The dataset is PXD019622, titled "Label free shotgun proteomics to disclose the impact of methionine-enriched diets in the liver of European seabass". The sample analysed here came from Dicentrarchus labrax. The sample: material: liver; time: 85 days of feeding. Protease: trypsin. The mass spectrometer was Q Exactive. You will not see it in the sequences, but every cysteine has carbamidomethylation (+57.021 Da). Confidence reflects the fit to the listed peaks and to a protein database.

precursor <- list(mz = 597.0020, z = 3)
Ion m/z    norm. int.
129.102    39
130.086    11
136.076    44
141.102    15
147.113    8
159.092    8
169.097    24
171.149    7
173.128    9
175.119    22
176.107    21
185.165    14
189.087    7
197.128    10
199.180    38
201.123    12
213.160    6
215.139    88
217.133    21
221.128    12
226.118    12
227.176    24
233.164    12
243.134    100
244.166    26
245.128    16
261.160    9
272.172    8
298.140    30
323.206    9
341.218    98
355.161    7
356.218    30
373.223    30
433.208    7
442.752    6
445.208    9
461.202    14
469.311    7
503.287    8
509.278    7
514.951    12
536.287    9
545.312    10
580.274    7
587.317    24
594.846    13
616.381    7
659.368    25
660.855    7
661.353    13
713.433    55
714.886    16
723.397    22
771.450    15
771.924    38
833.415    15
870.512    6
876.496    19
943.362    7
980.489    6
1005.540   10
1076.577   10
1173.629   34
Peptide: IELIFPAEYPFKPPK
Estimated confidence: 99%
Modified residues: none; Precursor error: -1.1 ppm; Explained intensity: 70%; Bond coverage: 12 of 14; Neutral mass: 1787.984 Da
Annotation: 147.11 [y1]; 244.17 [y2]; 341.22 [y3]; 876.50 [y7]; 1005.54 [y8]; 587.32 [y10++]; 660.86 [y11++]; 243.13 [b2]; 356.22 [b3]; 469.31 [b4]; 616.38 [b5]; 713.43 [b6]; 1076.58 [b9]; 1173.63 [b10]; 129.10 [y1-H2O]; 130.09 [y1-NH3]; 323.21 [y3-H2O]; 215.14 [a2]; 141.10 [internal PA-CO]; 169.10 [internal PA]; 199.18 [internal LI-CO]; 217.13 [internal FP-CO]; 227.18 [internal LI]; 233.16 [internal IF-CO]; 245.13 [internal FP]; 261.16 [internal IF]; 298.14 [internal PAE]; 373.22 [internal PFK]; 445.21 [internal FPAE]; 461.20 [internal PAEY]; 503.29 [internal ELIF]; 536.29 [internal YPFK]; 136.08 [immonium Y]